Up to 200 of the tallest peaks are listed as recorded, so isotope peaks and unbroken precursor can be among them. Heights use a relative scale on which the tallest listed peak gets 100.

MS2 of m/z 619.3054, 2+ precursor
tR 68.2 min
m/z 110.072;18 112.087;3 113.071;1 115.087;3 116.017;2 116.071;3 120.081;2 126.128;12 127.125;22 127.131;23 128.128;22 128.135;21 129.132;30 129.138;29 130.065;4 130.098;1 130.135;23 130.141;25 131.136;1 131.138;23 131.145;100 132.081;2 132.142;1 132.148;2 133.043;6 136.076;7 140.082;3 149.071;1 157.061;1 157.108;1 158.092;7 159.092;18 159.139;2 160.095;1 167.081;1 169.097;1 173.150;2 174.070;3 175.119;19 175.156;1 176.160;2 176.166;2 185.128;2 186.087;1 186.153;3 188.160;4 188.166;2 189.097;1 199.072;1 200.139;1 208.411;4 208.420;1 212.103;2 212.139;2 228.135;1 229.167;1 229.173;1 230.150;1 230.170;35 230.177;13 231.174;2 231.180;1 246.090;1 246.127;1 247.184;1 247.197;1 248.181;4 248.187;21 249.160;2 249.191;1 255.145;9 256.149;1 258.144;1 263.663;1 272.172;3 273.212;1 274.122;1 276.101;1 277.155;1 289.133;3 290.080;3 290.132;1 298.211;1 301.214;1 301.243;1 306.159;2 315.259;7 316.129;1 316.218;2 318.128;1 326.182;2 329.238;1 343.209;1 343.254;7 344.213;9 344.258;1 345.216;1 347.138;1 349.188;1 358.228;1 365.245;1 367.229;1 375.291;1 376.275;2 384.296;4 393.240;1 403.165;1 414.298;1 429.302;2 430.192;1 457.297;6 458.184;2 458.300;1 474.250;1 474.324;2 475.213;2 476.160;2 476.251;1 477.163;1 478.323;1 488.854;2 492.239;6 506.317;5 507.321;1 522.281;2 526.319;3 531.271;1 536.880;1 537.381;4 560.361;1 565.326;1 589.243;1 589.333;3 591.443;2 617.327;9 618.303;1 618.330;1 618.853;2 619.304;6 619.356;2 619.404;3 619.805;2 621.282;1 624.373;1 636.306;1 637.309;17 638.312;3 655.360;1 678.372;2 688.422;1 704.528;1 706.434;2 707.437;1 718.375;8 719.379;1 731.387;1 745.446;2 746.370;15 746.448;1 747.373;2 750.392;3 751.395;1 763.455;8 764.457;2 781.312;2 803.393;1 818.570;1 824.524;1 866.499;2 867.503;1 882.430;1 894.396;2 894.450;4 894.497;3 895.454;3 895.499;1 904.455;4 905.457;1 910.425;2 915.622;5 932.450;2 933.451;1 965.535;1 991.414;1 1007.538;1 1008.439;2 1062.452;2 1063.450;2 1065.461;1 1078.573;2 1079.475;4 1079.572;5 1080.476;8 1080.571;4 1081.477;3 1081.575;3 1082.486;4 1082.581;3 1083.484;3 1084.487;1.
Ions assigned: 175.119: y_1 +R | 306.159: y_2 +M | 492.239: y_3 +W | 621.282: y_4 +E | 781.312: y_5 +C[Carbamidomethyl] | 894.396: y_6 +L | 344.213: b_1 +[TMT6plex]-N | 457.297: b_2 +L | 617.327: b_3 +C[Carbamidomethyl] | 746.370: b_4 +E | 932.450: b_5 +W | 157.108: y_1-H2O | 158.092: y_1-NH3 | 289.133: y_2-NH3 | 475.213: y_3-NH3 | 316.218: a_1 | 429.302: a_2 | 589.333: a_3 | 718.375: a_4 | 904.455: a_5 | 619.304: prec++ | 403.165: int(LC[Carbamidomethyl]E) | 476.160: int(C[Carbamidomethyl]EW) | 589.243: int(LC[Carbamidomethyl]EW) | 112.087: imm(R-NH3) | 133.043: imm(C(cam)) | 159.092: imm(W) | 230.170: tag ion | 126.128: tag reporter | 127.125: tag reporter | 127.131: tag reporter | 128.128: tag reporter | 128.135: tag reporter | 129.132: tag reporter | 129.138: tag reporter | 130.135: tag reporter | 130.141: tag reporter | 131.136: tag reporter | 131.138: tag reporter | 131.145: tag reporter | 132.142: tag reporter iso1 | 132.148: tag reporter iso1 | 160.095: imm(W) iso1 | 231.174: tag ion iso1 | 345.216: b_1 iso1 | 458.300: b_2 iso1 | 477.163: int(C[Carbamidomethyl]EW) iso1 | 618.330: b_3 iso1 | 619.805: prec++ iso1 | 719.379: a_4 iso1 | 747.373: b_4 iso1 | 905.457: a_5 iso1 | 933.451: b_5 iso1
Proposed sequence: [TMT6plex]-NLC[Carbamidomethyl]EWMR, firm, 99%
Modified residues: a TMT 6/10/11-plex tag on the N-terminus and carbamidomethylation on C3 | Calculated mass: 1236.5946 Da | Precursor mass error: +1.3 ppm | Backbone bonds with an ion: 6 of 6 | Protein: Homeobox protein CDX-2 (CDX2, Q99626) | Protein positions: 164-170 | Protein's organism: Homo sapiens | Order taken from the database: none

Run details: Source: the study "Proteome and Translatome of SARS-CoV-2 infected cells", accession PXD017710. The sample was taken from Homo sapiens. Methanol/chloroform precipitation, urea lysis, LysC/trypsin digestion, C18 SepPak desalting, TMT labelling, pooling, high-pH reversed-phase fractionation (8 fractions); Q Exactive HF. Recorded for this sample: run type: fraction series; material: cells; fraction: 6. Digestion: trypsin. Mass spectrometer: Q Exactive HF. Fragmentation method: HCD.